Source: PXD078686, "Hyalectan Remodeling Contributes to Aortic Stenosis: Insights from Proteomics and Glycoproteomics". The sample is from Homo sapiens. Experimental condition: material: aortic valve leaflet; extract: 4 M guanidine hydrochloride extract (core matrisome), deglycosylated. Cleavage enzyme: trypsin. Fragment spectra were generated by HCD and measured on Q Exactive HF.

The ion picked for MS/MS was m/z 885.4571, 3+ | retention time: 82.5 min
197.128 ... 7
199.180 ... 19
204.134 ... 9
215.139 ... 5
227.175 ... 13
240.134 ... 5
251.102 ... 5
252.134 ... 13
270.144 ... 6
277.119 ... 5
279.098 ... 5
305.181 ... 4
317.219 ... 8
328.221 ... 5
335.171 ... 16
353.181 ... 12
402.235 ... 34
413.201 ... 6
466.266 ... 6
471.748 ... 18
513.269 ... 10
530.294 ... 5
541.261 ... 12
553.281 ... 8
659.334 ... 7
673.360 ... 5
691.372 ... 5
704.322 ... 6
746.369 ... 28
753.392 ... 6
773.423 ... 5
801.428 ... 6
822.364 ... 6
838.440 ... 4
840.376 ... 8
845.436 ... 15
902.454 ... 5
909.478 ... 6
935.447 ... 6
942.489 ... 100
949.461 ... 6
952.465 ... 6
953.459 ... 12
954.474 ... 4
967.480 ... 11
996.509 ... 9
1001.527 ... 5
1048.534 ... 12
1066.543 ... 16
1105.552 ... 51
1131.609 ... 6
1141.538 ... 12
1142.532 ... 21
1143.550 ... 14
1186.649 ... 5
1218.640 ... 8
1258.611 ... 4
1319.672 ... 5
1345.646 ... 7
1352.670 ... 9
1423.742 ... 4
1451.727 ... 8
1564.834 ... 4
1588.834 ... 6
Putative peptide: IITESFFEVPATTIYPVSEQPSAK (almost certain)
Modified residues: none; Elemental formula: C123H188N26O39; Calculated mass: 2653.3527 Da; Precursor error: -1.2 ppm; Matched intensity: 64%; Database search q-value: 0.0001; Source protein: Versican core protein (VCAN, P13611); Residues: 1676-1699; Order not fixed by the main ion series: E4-F6, P10-T12, S22-K24
Peak assignments:
mz,ion
305.18,y3 +SAK
402.24,y4 +P
530.29,y5 +Q
659.33,y6 +E
746.37,y7 +S
845.44,y8 +V
942.49,y9 +P
471.75,y9^2
1105.55,y10 +Y
553.28,y10^2
1218.64,y11 +I
1319.67,y12 +T
1588.83,y15 +PAT
227.18,b2 +II
328.22,b3 +T
691.37,b6 +ESF
838.44,b7 +F
967.48,b8 +E
1066.54,b9 +V
513.27,y5-NH3
673.36,b6-H2O
949.46,b8-H2O
1048.53,b9-H2O
199.18,a2
197.13,internal VP
215.14,internal IT
252.13,internal PAT-H2O
270.14,internal PAT
277.12,internal FE
413.20,internal PVSE
541.26,internal PVSEQ